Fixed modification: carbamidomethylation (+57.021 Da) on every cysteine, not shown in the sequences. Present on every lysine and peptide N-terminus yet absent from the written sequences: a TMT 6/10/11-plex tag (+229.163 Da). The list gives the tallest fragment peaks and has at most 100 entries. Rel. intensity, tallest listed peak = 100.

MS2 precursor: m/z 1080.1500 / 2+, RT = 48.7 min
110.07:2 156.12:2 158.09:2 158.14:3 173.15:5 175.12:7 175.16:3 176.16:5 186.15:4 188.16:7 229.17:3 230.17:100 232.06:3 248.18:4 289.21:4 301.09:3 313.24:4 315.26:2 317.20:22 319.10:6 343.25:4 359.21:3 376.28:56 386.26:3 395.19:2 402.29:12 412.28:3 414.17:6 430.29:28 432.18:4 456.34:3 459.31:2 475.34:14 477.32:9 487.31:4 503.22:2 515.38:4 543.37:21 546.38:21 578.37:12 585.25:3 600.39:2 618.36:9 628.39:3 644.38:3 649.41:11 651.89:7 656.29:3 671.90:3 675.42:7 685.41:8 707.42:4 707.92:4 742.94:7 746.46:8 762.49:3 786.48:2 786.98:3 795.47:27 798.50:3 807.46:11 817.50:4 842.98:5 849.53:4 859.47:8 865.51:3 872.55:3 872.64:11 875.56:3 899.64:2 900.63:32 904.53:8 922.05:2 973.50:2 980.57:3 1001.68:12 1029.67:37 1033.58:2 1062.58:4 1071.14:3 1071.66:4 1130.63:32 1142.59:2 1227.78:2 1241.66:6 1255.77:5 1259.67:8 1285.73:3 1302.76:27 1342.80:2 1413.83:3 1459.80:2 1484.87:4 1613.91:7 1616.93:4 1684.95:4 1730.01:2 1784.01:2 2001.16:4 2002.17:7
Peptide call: SIIKEPESAAEAVK, probability 0.99
Chemical formula: C88[13C]12H170N19[15N]3O29 | Calculated mass: 2158.2818 Da | Protein match: ATP-dependent clpX-like chaperone, mitochondrial (Clpx, Q9JHS4) | Location: 146-159
Peak identities: cleaved tag = 230.17, a1 = 289.21, b1 = 317.20, y1 = 376.28, a2 = 402.29, b2-H2O = 412.28, b2 = 430.29, internal KE-CO = 459.31, y2 = 475.34, internal KE = 487.31, a3 = 515.38, b3 = 543.37, y3 = 546.38, internal PESAAE = 585.25, internal IKE = 600.39, b7 2+ = 628.39, b8 2+ = 671.90, y4 = 675.42, b9 2+ = 707.42, b9 2+ isotope = 707.92, b10 2+ = 742.94, y5 = 746.46, b11 2+ = 807.46, y6 = 817.50, b12 2+ = 842.98, y12 2+ = 865.51, a4 = 872.64, b4 = 900.63, y7 = 904.53, y13 2+ = 922.05, a5 = 1001.68, b5 = 1029.67, y8 = 1033.58, parent-H2O 2+ = 1071.14, y9 = 1130.63, a7 = 1227.78, y10-H2O = 1241.66, b7 = 1255.77, y10 = 1259.67, b8 = 1342.80, b9 = 1413.83, b10 = 1484.87, b11 = 1613.91, y11 = 1616.93, b12 = 1684.95, y12 = 1730.01, b13 = 1784.01

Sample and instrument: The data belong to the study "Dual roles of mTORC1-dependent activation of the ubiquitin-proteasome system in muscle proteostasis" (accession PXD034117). Sample source (organism): Mus musculus. Conditions of this sample: material: skeletal muscle. The sample was digested using trypsin. The experiment used Q Exactive HF as its mass spectrometer.